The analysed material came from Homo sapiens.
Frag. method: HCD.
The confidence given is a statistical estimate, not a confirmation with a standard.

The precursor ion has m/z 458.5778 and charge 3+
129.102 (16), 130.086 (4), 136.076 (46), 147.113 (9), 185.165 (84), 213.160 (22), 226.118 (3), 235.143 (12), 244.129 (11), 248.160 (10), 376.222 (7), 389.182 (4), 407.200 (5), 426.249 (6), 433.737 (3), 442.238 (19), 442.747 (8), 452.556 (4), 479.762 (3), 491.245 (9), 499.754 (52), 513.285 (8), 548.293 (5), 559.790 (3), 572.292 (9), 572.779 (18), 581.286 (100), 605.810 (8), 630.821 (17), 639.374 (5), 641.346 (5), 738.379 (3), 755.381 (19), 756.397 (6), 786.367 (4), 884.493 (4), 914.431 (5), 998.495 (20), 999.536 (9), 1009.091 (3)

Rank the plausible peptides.
LVYN[Deamidated]KNQHQTK (prob. 99%)

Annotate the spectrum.
y9++ at 581.286, a2 at 185.165, b8++ at 499.754, immonium Y at 136.076, b2 at 213.160, b8 at 998.495, y7++ at 442.238, y6 at 755.381, y9-NH3++ at 572.779, y10++ at 630.821, y1-H2O at 129.102, int. N[Deamidated]K at 244.129, y2 at 248.160, b4 at 491.245, y1 at 147.113, y9-H2O++ at 572.292, y4 at 513.285, b3 at 376.222, y5 at 641.346, y1-NH3 at 130.086

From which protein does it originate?
Semenogelin-2 (SEMG2, Q02383), residues 261 to 271 (other genes whose proteins hold it: 1).